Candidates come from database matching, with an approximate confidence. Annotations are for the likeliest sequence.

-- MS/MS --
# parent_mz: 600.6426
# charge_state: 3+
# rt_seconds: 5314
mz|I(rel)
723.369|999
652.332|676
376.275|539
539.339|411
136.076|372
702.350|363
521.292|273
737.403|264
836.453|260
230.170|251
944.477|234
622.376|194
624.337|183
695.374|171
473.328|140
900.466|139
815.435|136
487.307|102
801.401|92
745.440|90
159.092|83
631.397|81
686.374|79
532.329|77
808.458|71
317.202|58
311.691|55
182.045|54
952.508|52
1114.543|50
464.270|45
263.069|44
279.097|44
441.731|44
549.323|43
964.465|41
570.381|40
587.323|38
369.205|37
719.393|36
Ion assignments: {"y(1) +K[+229.1629]": 376.275, "y(2) +Y": 539.339, "y(3) +M[+15.9949]": 686.374, "y(4) +D": 801.401, "y(5) +Y": 964.465, "b(1) +[+229.1629]-S": 317.202, "b(2) +F": 464.270, "b(3) +G": 521.292, "b(4) +M": 652.332, "b(5) +A": 723.369, "b(6) +I": 836.453, "b(8) +YD": 1114.543, "y(3)-CH4SO": 622.376, "y(4)-CH4SO": 737.403, "y(5)-CH4SO": 900.466, "a(4)": 624.337, "a(5)": 695.374, "a(6)": 808.458, "DM[+15.9949] internal": 263.069, "YD internal": 279.097, "immonium Y": 136.076, "whole tag": 230.170}
Candidate sequences:
1. [+229.1629]-SFGMAIYDM[+15.9949]YK[+229.1629] | 0.99
Chemical formula: C77[13C]8H128N14[15N]2O22S2
Monoisotopic mass: 1798.9040 Da
Precursor mass error: +1.1 ppm
Source protein: Probable cytochrome P450 6d5 (Cyp6d5, Q9VFP1)
Position in protein: 51-61
Taxon: Drosophila melanogaster
Neutral mass: 1798.906 Da
Order not fixed by the main ion series: none

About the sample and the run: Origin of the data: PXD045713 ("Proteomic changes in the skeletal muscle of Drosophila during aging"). The sample was prepared from Drosophila melanogaster. Recorded for this sample: run type: fraction series; strain: w1118; material: thorax (skeletal muscle), male; mixed conditions: age 1 week and 8 weeks; fraction: 9. The protease here was trypsin. MS instrument: Orbitrap Fusion | fragmentation: HCD.